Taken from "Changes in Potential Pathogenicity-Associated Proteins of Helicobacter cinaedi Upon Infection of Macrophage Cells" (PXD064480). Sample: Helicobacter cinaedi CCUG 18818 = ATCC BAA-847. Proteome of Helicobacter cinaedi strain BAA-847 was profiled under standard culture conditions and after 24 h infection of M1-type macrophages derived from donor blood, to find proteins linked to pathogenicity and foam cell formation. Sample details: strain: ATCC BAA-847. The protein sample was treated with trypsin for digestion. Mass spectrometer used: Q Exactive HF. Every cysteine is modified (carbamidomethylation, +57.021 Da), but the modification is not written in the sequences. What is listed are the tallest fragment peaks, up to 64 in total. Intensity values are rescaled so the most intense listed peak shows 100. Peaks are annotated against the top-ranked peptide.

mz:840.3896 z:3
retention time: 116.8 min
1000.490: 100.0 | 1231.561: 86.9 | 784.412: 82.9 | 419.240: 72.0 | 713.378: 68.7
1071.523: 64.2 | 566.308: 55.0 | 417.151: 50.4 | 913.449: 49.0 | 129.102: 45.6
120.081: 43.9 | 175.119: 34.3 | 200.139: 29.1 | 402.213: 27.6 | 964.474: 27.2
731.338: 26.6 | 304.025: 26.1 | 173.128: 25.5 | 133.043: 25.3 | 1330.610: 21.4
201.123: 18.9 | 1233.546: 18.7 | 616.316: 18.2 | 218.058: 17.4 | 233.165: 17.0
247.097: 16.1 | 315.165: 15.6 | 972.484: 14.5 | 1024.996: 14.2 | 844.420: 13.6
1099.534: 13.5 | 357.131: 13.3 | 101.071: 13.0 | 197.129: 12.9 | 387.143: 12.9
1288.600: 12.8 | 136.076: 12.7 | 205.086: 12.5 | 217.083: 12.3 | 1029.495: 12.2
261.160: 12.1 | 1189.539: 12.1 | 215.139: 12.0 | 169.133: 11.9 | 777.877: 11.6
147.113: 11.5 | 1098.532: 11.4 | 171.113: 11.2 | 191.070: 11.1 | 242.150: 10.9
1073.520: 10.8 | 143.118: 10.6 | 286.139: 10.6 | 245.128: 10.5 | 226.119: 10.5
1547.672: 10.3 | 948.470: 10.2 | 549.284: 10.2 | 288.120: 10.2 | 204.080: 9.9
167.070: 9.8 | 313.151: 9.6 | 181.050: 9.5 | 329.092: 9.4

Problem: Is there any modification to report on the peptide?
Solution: No, nothing to report.

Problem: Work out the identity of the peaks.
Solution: 175.12 [y1 +R] | 419.24 [y3 +PF] | 566.31 [y4 +F] | 713.38 [y5 +F] | 784.41 [y6 +A] | 913.45 [y7 +E] | 1000.49 [y8 +S] | 1071.52 [y9 +A] | 1231.56 [y10 +C] | 1330.61 [y11 +V] | 1547.67 [y13 +GC] | 200.14 [b2 +AK] | 315.17 [b3 +D] | 616.32 [b6 +MGL] | 731.34 [b7 +D] | 844.42 [b8 +L] | 972.48 [b9 +Q] | 1029.50 [b10 +G] | 1189.54 [b11 +C] | 1288.60 [b12 +V] | 402.21 [y3-NH3] | 549.28 [y4-NH3] | 143.12 [GL-CO internal] | 171.11 [GL internal] | 217.08 [SE internal] | 218.06 [GC internal] | 242.15 [LQ internal] | 245.13 [FP internal] | 286.14 [GLD internal] | 288.12 [ASE internal] | 101.07 [Q immonium] | 120.08 [F immonium] | 133.04 [C(cam) immonium]

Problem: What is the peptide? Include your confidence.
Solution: AKDMGLDLQGCVCASEAFFPFR (almost certain, 99%)

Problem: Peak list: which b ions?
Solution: b2, b3, b6, b7, b8, b9, b10, b11 and b12.

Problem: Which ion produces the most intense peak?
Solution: At m/z 1000.490 the ion is y8, which denotes the last 8 residues (SEAFFPFR), charge 1+.